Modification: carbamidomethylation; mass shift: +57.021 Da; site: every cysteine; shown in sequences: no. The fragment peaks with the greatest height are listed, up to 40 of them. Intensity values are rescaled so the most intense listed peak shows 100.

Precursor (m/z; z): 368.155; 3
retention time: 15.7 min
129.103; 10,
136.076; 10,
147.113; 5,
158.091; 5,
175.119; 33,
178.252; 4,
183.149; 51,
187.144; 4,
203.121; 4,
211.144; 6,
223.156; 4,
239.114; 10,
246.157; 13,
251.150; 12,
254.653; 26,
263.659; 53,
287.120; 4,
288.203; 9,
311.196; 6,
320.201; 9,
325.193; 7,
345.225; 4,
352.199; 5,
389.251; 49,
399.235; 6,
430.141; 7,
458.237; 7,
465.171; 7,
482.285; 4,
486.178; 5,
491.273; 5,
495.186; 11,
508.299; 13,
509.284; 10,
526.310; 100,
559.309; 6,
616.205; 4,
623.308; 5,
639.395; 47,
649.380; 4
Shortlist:
#1 IYQSDPDAR + a calcium ion in place of two protons (+37.947 Da) (site open) [very low]
#2 LYQSDPDAR, carrying a calcium ion in place of two protons (+37.947 Da) at an undetermined site [very low]
Ion assignments for the leading candidate: y1+ at 175.12, y2+ at 246.16, y4+ at 458.24, y8++ at 495.19, y1-NH3+ at 158.09, y8-H2O++ at 486.18, immonium Y at 136.08

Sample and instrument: The sample is from Moorella thermoacetica ATCC 39073. Recorded for this sample: strain: ATCC 39073. Cleaved with trypsin. Which instrument and fragmentation? Orbitrap Fusion Lumos and HCD.